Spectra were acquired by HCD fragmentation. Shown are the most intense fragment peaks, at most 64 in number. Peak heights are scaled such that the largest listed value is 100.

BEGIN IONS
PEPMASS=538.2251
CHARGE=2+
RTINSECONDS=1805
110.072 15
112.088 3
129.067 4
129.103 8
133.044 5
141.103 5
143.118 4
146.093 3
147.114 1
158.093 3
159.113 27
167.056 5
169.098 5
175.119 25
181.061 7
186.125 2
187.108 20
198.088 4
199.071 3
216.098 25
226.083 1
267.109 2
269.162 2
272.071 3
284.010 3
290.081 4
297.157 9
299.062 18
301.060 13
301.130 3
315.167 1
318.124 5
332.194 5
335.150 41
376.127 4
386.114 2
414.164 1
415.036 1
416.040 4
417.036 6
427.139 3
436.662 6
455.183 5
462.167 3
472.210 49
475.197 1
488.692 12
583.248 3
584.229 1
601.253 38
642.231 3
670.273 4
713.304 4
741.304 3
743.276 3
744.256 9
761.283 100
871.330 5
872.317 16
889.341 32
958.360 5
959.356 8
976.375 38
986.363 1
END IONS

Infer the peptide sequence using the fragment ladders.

For the precursor at m/z 538.2251 in charge state 2+, the neutral mass is 1074.436 Da.

Starting from water plus a proton (19.018), the y series reads from the C-terminus:
y1 175.119: +156.101 = R
y2 335.150: +160.031 = C(+57.02)
y3 472.210: +137.060 = H
y4 601.253: +129.043 = E
y5 761.283: +160.030 = C(+57.02)
y6 889.341: +128.058 = Q
y7 976.375: +87.034 = S
End of the y ladder to MH+: 99.07 = V

b series | from N-terminus | start H+ (1.007):
b2 187.108: +186.101 = a gap that may be S + V (this step gives no order)
b3 315.167: +128.059 = Q
b4 475.197: +160.030 = C(+57.02)
b6 741.304: +266.107 = a gap that may be E + H (this step gives no order)
Remaining mass between the last b ion and MH+ - H2O: 316.13 = a gap that may be C(+57.02) + R (this step gives no order)

The match is the peptide VSQC(+57.02)EHC(+57.02)R. Its calculated mass is 1074.433 Da.

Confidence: 99%
Matched peaks: 175.119 [y1]; 335.150 [y2]; 472.210 [y3]; 601.253 [y4]; 301.130 [y4(2+)]; 761.283 [y5]; 889.341 [y6]; 976.375 [y7]; 488.692 [y7(2+)]; 187.108 [b2]; 315.167 [b3]; 475.197 [b4]; 741.304 [b6]; 158.093 [y1-NH3]; 318.124 [y2-NH3]; 455.183 [y3-NH3]; 583.248 [y4-H2O]; 584.229 [y4-NH3]; 743.276 [y5-H2O]; 744.256 [y5-NH3]; 871.330 [y6-H2O]; 872.317 [y6-NH3]; 436.662 [y6-NH3(2+)]; 958.360 [y7-H2O]; 959.356 [y7-NH3]; 169.098 [b2-H2O]; 297.157 [b3-H2O]; 159.113 [a2]; 713.304 [a6]; 198.088 [int SQ-H2O]; 216.098 [int SQ]; 267.109 [int EH]; 272.071 [int C(+57.02)E-H2O]; 290.081 [int C(+57.02)E]; 376.127 [int SQC(+57.02)]; 427.139 [int C(+57.02)EH]; 110.072 [immonium H]; 112.088 [immonium R-NH3]; 133.044 [immonium C(cam)]